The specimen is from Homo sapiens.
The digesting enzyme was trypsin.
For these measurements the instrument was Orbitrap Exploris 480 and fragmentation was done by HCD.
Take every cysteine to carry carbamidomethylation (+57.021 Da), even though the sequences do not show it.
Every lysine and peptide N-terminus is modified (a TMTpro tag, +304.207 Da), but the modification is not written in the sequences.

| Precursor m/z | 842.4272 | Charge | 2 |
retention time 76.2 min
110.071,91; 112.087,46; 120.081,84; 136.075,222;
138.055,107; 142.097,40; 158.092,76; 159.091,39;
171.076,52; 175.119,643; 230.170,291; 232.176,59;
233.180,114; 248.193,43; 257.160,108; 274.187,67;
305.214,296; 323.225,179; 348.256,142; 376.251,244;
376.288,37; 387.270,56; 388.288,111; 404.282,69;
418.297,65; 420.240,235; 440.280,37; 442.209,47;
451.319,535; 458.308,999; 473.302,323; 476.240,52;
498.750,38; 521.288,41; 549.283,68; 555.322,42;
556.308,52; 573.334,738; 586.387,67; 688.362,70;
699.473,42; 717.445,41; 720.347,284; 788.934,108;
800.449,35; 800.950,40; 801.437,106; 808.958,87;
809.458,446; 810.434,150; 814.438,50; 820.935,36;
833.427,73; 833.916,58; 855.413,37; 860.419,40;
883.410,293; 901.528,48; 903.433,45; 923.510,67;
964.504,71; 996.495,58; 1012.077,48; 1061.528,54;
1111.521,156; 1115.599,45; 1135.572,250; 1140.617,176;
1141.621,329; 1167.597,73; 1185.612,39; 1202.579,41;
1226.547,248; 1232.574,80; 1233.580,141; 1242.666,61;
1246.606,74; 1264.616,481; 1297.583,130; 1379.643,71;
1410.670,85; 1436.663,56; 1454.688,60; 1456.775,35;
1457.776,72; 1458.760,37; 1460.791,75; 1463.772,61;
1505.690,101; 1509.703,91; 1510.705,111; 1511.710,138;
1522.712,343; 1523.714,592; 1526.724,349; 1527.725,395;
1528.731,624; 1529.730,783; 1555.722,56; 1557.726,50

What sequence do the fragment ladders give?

Precursor m/z 842.4272, charge 2+, neutral mass 1682.840 Da.

The y series goes from the C-terminus, and its starting value is water plus a proton (19.018):
y1 175.119: +156.101 = R
y2 274.187: +99.068 = V
y3 387.270: +113.083 = L/I
y4 458.308: +71.038 = A
y5 573.334: +115.026 = D
y6 688.362: +115.028 = D
y8 964.504: +276.142 = a gap, perhaps L/I + Y
y10 1135.572: +171.068 = a gap, perhaps G + N
y11 1264.616: +129.044 = E
The whole peptide (MH+) lies 419.23 above the last y ion, matching D with the terminal +304.21

b ladder, read from the N-terminal end, beginning with a proton (1.007):
b1 420.240: +419.233 = D with the terminal +304.21
b2 549.283: +129.043 = E
b4 720.347: +171.064 = a gap, perhaps G + N
b5 883.410: +163.063 = Y
b6 996.495: +113.085 = L/I
b7 1111.521: +115.026 = D
b8 1226.547: +115.026 = D
b9 1297.583: +71.036 = A
b10 1410.670: +113.087 = L/I
MH+ - H2O - last b ion: 255.17 = a gap, perhaps R + V

The steps fix DE[171.064]YLDDALVR, where a mass stands for residues that they leave open. Leu and Ile weigh the same, so both are written L.

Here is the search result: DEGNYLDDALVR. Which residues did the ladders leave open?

GN weighs 171.064, for the gap of 171.064.
Calculated mass 1682.844 Da; observed 1682.840 Da.

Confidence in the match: 99%
Fragment matches: 175.12 = y1; 274.19 = y2; 387.27 = y3; 458.31 = y4; 573.33 = y5; 688.36 = y6; 964.50 = y8; 1135.57 = y10; 1264.62 = y11; 420.24 = b1; 549.28 = b2; 720.35 = b4; 883.41 = b5; 996.50 = b6; 1111.52 = b7; 1226.55 = b8; 1297.58 = b9; 1410.67 = b10; 158.09 = y1-17; 257.16 = y2-17; 555.32 = y5-18; 556.31 = y5-17; 1061.53 = y9-17; 1246.61 = y11-18; 521.29 = a2; 855.41 = a5; 833.43 = p-18^2; 833.92 = p-17^2; 112.09 = imm(R-17); 136.08 = imm(Y); 305.21 = tag ion